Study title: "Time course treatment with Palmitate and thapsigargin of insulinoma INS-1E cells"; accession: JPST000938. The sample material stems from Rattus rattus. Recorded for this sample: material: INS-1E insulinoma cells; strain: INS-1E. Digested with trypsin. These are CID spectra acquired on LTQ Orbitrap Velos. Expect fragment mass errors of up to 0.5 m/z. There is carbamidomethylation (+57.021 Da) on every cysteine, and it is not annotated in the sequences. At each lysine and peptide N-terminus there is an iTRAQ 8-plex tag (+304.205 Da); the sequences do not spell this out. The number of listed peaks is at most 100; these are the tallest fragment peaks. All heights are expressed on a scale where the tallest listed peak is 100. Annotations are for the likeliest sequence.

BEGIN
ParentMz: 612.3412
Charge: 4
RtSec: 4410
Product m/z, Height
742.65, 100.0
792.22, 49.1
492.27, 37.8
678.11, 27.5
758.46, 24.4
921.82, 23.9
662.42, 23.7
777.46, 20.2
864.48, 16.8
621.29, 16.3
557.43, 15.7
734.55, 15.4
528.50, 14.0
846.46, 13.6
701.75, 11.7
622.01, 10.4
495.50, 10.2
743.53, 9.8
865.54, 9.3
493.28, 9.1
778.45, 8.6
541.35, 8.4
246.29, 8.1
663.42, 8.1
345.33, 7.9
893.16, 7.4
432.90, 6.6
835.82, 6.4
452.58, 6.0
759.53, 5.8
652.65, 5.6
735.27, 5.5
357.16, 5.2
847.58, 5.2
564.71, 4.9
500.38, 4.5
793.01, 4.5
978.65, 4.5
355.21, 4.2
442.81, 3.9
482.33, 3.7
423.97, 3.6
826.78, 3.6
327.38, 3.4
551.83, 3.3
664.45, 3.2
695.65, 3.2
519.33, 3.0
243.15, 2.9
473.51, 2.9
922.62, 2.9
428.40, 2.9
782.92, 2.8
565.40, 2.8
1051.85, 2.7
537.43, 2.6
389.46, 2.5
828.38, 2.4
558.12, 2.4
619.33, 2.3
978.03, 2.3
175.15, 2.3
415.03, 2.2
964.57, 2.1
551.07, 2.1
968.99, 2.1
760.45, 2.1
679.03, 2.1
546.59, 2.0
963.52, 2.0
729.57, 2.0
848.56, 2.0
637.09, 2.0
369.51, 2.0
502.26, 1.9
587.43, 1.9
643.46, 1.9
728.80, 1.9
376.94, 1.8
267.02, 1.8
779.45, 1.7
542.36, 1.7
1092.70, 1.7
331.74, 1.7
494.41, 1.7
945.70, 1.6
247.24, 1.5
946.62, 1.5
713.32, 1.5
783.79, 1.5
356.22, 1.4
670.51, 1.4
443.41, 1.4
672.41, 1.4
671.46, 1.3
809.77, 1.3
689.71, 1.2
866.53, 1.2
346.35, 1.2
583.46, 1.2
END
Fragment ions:
ion	m/z
y1 +R	175.15
y2 +A	246.29
y3 +V	345.33
y4 +M(+15.99)	492.27
y6 +GI	662.42
y7 +D	777.46
y8 +S	864.48
y8^2+	432.90
y9 +V	963.52
y9^2+	482.33
b2^2+ +KF	442.81
b3^2+ +D	500.38
b5^2+ +EI	621.29
b6^2+ +L	678.11
b7^2+ +E	742.65
b8^2+ +V	792.22
b10^2+ +SD	893.16
b11^2+ +G	921.82
y8-18 or y15-18^2+	846.46
y4 isotope	493.28
y6 isotope	663.42
y7 isotope	778.45
y8 isotope	865.54
Leading candidate: KFDEILEVSDGIM(+15.99)VAR - 99%
Modifications: oxidation on M13 | Elemental formula: C94[13C]14H180N26[15N]2O33S | Cleavages seen: 13 of 15 | From protein: Pyruvate kinase PKLR (Pklr, P12928) | Observed mass: 2445.336 Da | Order not shown by the fragments: K1-F2, E4-I5